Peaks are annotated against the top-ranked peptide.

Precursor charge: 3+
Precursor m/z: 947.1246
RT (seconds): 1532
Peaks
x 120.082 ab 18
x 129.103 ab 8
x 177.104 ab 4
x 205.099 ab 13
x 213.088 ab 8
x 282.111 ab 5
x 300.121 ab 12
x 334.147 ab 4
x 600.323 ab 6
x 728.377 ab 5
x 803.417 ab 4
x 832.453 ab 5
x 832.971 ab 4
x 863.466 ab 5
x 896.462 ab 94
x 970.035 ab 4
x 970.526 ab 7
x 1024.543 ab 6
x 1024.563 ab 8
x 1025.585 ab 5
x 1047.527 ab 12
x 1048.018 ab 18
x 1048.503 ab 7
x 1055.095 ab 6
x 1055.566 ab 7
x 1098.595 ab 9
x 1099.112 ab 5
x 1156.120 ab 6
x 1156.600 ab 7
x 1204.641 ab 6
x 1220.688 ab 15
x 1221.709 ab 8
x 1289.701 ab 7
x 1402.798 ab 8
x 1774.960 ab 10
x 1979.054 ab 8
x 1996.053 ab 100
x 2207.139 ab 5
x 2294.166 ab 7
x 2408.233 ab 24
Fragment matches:
mz,ion
1996.05,y20-H3PO4
896.46,y10
2408.23,y24-H3PO4
120.08,immonium F
1220.69,y13
205.10,b2
300.12,internal PDS
1047.53,y20^2
1098.60,y22-H3PO4^2
1024.56,y11
213.09,internal PD
1402.80,y15-H3PO4
1289.70,y14-H3PO4
2294.17,y22
1156.12,y23-H3PO4^2
1055.10,y21-H3PO4^2
1204.64,y24-H3PO4^2
600.32,y6
282.11,internal PDS-H2O
728.38,y8
832.45,y17-H3PO4^2
2207.14,y21
970.04,y19-H3PO4^2
177.10,a2
334.15,b3
Proposed sequence: FGEPDSIGFQNFLS(+79.97)PVKPAGASGPSPR (0.90)
Calculated mass: 2838.3378 Da
Cleavages seen: 10 of 26
Measured neutral mass: 2838.352 Da
Residues the ladder does not order: F1-G2, P4-D5, G8-S14, P15-V16, P18-A19, G20-A21, S22-R27

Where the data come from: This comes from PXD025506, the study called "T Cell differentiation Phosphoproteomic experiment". The sample was prepared from Mus musculus. Recorded for this sample: strain: D10.G4.1 T cell line; material: CD4+ T cells; time: 10 min; medium: RPMI 1640 with 10% fetal bovine serum and IL-2; extract: Fe-NTA phosphopeptide enrichment of tryptic digest. The protease here was trypsin. Instrument = Q Exactive HF.